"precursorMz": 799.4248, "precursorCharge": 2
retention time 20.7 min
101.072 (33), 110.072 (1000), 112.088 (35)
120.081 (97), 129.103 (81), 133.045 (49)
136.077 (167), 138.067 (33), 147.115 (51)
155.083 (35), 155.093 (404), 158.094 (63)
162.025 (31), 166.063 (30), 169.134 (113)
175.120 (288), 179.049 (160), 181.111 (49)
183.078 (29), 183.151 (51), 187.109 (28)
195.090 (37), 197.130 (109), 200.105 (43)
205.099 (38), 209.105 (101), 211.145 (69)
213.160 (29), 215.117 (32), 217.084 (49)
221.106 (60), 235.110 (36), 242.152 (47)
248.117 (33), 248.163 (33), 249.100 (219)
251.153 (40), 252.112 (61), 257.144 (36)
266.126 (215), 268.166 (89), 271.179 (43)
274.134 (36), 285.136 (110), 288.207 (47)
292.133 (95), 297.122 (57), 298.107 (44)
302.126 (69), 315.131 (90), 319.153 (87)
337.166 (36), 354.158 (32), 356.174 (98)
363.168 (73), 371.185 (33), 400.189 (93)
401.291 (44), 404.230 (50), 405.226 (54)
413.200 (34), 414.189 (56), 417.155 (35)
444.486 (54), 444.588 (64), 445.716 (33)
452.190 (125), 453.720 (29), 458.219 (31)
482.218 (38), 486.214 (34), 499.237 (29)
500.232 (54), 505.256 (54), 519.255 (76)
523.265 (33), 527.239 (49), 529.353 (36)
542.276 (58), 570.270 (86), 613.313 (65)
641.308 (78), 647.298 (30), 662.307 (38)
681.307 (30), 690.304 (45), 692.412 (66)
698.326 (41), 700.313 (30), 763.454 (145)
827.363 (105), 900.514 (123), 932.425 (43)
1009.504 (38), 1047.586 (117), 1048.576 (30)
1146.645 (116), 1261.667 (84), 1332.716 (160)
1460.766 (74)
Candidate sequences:
  HQADVFHAYQILR, 0.99
Elemental formula: C73H108N22O19
Calculated mass: 1596.8161 Da
Precursor error: +11.8 ppm
Matched intensity: 57%
Backbone bonds with an ion: 12 of 12
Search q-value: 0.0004
Observed mass: 1596.835 Da
Order not shown by the fragments: none
Labelled peaks:
m/z 175.120: y1
m/z 288.207: y2
m/z 401.291: y3
m/z 529.353: y4
m/z 692.412: y5
m/z 763.454: y6
m/z 900.514: y7
m/z 1047.586: y8
m/z 1146.645: y9
m/z 1261.667: y10
m/z 1332.716: y11
m/z 1460.766: y12
m/z 266.126: b2
m/z 337.166: b3
m/z 452.190: b4
m/z 698.326: b6
m/z 453.720: b8^2+
m/z 158.094: y1-17
m/z 271.179: y2-17
m/z 248.117: b2-18
m/z 249.100: b2-17
m/z 319.153: b3-18
m/z 681.307: b6-17
m/z 647.298: b11-17^2+
m/z 181.111: int(HA-28)
m/z 200.105: int(QA)
m/z 209.105: int(HA)
m/z 235.110: int(AY)
m/z 242.152: int(QI)
m/z 257.144: int(FH-28)
m/z 285.136: int(FH)
m/z 292.133: int(YQ)
m/z 315.131: int(QAD)
m/z 356.174: int(FHA)
m/z 363.168: int(AYQ)
m/z 499.237: int(DVFH)
m/z 500.232: int(HAYQ)
m/z 101.072: Q immonium
m/z 110.072: H immonium
m/z 112.088: R-17 immonium
m/z 120.081: F immonium
m/z 136.077: Y immonium

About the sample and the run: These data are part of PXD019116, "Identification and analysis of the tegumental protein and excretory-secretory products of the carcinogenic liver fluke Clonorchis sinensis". The study's record names Rattus norvegicus and Clonorchis sinensis. Proteome characterisation of adult Clonorchis sinensis liver flukes, a carcinogenic parasite, to find excretory-secretory products, tegument proteins and outer surface proteins. Three fractions were each analysed once: 6-h culture supernatant, sequentially extracted tegument, and surface-biotinylated proteins purified by streptavidin. Proteins were proteolysed with trypsin. Instrument: LTQ Orbitrap Elite.